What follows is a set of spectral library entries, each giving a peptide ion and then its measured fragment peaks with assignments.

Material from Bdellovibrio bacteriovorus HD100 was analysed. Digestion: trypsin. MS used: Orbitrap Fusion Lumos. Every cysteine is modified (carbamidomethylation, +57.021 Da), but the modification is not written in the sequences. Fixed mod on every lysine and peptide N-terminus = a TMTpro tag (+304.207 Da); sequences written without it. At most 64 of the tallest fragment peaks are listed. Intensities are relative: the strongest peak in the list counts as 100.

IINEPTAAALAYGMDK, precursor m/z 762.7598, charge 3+
181.0967|11
207.1120|2
214.1182|2 "internal AAA"
226.8248|9
230.1693|2
233.1805|2
244.0921|2 "internal NE"
252.1336|8 "internal PTA-H2O"
256.1648|3 "internal AAL"
270.1443|4 "internal PTA"
292.1287|3 "internal AYG"
305.2136|5 "whole tag"
310.1392|2
323.2162|2
341.1809|8 "internal PTAA"
379.2229|2
387.7371|13
388.2867|3
390.3026|2 "a1"
394.2068|1
418.2981|12 "b1"
436.2635|6
451.3195|29 "y1"
468.7761|6
469.2706|9
477.7816|45
486.7867|23
499.3031|6
513.3000|100
522.3054|22
531.3817|14 "b2"
557.8238|52
566.3460|29 "y2"
593.3423|13
645.4243|17 "b3"
650.3889|2
678.3734|2
697.3866|16 "y3"
736.3973|1 "y4-H2O"
746.4717|3 "a4"
753.4071|1
754.4075|52 "y4"
756.3986|2
773.4627|3
774.4664|84 "b4"
917.4702|31 "y5"
928.5459|1
954.5576|5 "b6-H2O"
972.5672|5 "b6"
988.5064|13 "y6"
1025.5974|2 "b7-H2O"
1043.6049|5 "b7"
1101.5920|4 "y7"
1114.6396|6 "b8"
1172.6313|1 "y8"
1185.6777|10 "b9"
1298.7675|1 "b10"
Reliability: very strong

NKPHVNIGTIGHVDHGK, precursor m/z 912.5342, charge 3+
202.5393|8
226.8113|29
226.8270|100
234.6658|8
261.4855|8
269.6820|8
305.2141|8 "whole tag"
341.6354|10
369.2867|8
376.2498|10
388.2865|10
426.5099|8
451.3197|19 "y1"
451.3665|7
508.3423|26 "y2"
527.2899|13 "y7^2+"
592.8691|9 "b5^2+"
645.4005|45 "y3"
649.8926|14 "b6^2+"
661.8008|9
662.8687|8 "y10^2+"
692.4398|10
760.4255|27 "y4"
776.4652|11 "b9-H2O^2+"
785.4736|14 "b9^2+"
851.5633|22 "b2"
859.4969|11 "y5"
870.5203|18 "b11^2+"
906.5292|24 "precursor-H2O^3+"
925.0490|16
939.0474|12 "b12^2+"
943.0090|13 "y15^2+"
988.5859|13 "b13^2+"
1046.1012|17 "b14^2+"
1053.5774|21 "y7"
1085.6813|12 "b4"
1279.2230|26
1281.7222|12
1287.2264|11
1287.7330|30
1290.2343|24
1290.7426|49
1411.8657|12 "b7"
Reliability: very strong